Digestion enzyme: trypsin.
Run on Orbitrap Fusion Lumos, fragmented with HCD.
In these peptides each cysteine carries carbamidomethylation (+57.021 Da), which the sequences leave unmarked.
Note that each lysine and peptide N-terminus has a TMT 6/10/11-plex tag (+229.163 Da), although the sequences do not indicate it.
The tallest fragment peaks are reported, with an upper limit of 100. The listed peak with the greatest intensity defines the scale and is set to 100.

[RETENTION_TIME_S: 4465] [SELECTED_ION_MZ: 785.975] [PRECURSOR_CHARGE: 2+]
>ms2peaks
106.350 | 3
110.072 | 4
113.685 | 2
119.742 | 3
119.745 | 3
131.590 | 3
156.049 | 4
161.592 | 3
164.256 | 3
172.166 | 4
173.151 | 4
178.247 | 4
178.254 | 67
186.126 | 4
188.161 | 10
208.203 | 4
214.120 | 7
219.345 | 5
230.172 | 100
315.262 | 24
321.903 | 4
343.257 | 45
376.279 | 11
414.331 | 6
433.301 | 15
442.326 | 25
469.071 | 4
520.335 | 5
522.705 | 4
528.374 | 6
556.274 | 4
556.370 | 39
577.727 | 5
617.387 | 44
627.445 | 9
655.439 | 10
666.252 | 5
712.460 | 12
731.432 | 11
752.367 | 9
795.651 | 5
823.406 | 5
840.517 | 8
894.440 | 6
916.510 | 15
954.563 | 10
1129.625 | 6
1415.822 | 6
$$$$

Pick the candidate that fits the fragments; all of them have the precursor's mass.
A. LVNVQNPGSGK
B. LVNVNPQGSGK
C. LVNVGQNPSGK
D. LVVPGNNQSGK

Which one? C, LVNVGQNPSGK.

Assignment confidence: firm, 99%
Peaks accounted for: int. VN-CO = 186.126 | int. VN = 214.120 | cleaved tag = 230.172 | a1 = 315.262 | b1 = 343.257 | y1 = 376.279 | a2 = 414.331 | y2 = 433.301 | b2 = 442.326 | y3 = 520.335 | a3 = 528.374 | b3 = 556.370 | y4 = 617.387 | a4 = 627.445 | b4 = 655.439 | b5 = 712.460 | y5 = 731.432 | b6 = 840.517 | y7 = 916.510 | b7 = 954.563 | y9 = 1129.625